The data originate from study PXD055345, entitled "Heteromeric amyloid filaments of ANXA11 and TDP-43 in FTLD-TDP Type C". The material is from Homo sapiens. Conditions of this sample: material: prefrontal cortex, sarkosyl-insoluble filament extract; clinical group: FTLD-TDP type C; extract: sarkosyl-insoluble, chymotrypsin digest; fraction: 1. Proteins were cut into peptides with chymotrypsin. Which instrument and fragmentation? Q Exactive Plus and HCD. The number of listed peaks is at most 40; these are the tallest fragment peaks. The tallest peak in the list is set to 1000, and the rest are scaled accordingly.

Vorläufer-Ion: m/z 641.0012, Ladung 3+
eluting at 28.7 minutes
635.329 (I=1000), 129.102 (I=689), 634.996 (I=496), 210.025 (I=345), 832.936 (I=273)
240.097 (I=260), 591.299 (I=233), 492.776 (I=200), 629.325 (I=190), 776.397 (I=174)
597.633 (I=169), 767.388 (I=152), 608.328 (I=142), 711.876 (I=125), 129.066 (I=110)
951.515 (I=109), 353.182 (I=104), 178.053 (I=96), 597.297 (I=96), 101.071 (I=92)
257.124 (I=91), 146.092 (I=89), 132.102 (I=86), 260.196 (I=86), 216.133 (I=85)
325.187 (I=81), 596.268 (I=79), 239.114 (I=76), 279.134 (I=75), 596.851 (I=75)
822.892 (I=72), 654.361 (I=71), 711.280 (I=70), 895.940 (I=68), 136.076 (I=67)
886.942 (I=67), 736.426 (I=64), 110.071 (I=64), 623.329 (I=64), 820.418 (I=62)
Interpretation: QQLEDDKLSQKSSSSKL
Conf.: very strong, 99%
Other possibilities: none found
Calculated mass: 1919.9800 Da; Mass error: +0.9 ppm; Matched intensity: 61%; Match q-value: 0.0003; Protein match: Band 4.1-like protein 3 (EPB41L3, Q9Y2J2); Protein positions: 80-96; Precursor neutral mass: 1919.982 Da; Residues whose order the peaks leave open: K7-L8, S9-Q10
Labelled peaks:
635.329 (I=1000) [precursor-NH3+++], 129.102 (I=689) [unknown], 634.996 (I=496) [precursor-H2O+++], 210.025 (I=345) [unknown], 832.936 (I=273) [y15++]
240.097 (I=260) [b2-NH3], 591.299 (I=233) [y6-NH3], 492.776 (I=200) [unknown], 629.325 (I=190) [unknown], 776.397 (I=174) [y14++]
597.633 (I=169) [unknown], 767.388 (I=152) [y14-H2O++], 608.328 (I=142) [y6], 711.876 (I=125) [y13++], 129.066 (I=110) [unknown]
951.515 (I=109) [y9], 353.182 (I=104) [b3-NH3], 178.053 (I=96) [unknown], 597.297 (I=96) [unknown], 101.071 (I=92) [a1]
257.124 (I=91) [b2], 146.092 (I=89) [unknown], 132.102 (I=86) [y1], 260.196 (I=86) [y2], 216.133 (I=85) [int(KS)]
325.187 (I=81) [unknown], 596.268 (I=79) [b5-H2O], 239.114 (I=76) [b2-H2O], 279.134 (I=75) [unknown], 596.851 (I=75) [y11++]
822.892 (I=72) [b15-NH3++], 654.361 (I=71) [y12++], 711.280 (I=70) [unknown], 895.940 (I=68) [unknown], 136.076 (I=67) [unknown]
886.942 (I=67) [b16-NH3++], 736.426 (I=64) [y7], 110.071 (I=64) [unknown], 623.329 (I=64) [unknown], 820.418 (I=62) [unknown]